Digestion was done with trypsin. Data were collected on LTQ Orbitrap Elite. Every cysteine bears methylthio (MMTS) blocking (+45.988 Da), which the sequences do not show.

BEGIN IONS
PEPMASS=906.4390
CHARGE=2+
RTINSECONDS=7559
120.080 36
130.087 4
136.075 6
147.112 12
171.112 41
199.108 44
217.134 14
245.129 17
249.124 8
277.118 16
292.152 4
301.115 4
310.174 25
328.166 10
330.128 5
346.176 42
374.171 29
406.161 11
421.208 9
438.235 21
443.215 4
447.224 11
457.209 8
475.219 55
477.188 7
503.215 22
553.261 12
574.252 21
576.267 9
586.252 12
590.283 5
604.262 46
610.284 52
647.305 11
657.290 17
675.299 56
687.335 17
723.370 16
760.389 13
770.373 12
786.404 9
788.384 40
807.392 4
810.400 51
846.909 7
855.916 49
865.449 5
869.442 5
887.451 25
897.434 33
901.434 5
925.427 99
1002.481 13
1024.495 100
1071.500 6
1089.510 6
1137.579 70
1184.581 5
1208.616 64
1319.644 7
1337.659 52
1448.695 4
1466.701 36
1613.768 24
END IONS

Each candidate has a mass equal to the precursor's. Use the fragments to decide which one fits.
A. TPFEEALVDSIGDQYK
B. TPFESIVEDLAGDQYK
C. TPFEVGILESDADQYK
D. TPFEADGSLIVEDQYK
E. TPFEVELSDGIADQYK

Answer: A

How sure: 99%
Marked peaks: imm. F (120.08); y(1)-NH3+ (130.09); imm. Y (136.08); y(1)+ (147.11); a(2)+ (171.11); b(2)+ (199.11); int(PF-CO) (217.13); int(PF) (245.13); int(FE-CO) (249.12); int(FE) (277.12); int(GDQ) (301.12); y(2)+ (310.17); b(3)-H2O+ (328.17); int(EEA) (330.13); b(3)+ (346.18); int(PFE) (374.17); int(FEE) (406.16); y(3)-NH3+ (421.21); y(3)+ (438.24); int(EEAL) (443.22); a(4)+ (447.22); b(4)-H2O+ (457.21); b(4)+ (475.22); int(PFEE) (503.22); y(4)+ (553.26); int(PFEEA) (574.25); a(5)+ (576.27); b(5)-H2O+ (586.25); b(5)+ (604.26); y(5)+ (610.28); a(6)+ (647.31); b(6)-H2O+ (657.29); b(6)+ (675.30); int(PFEEAL) (687.34); y(6)+ (723.37); a(7)+ (760.39); b(7)-H2O+ (770.37); b(7)+ (788.38); y(14)++ (807.39); y(7)+ (810.40); y(15)-H2O++ (846.91); y(15)++ (855.92); b(8)-H2O+ (869.44); b(8)+ (887.45); p-H2O++ (897.43); y(8)+ (925.43); b(9)+ (1002.48); y(9)+ (1024.50); b(10)-H2O+ (1071.50); b(10)+ (1089.51); y(10)+ (1137.58); b(11)-H2O+ (1184.58); y(11)+ (1208.62); y(12)-H2O+ (1319.64); y(12)+ (1337.66); y(13)-H2O+ (1448.70); y(13)+ (1466.70); y(14)+ (1613.77)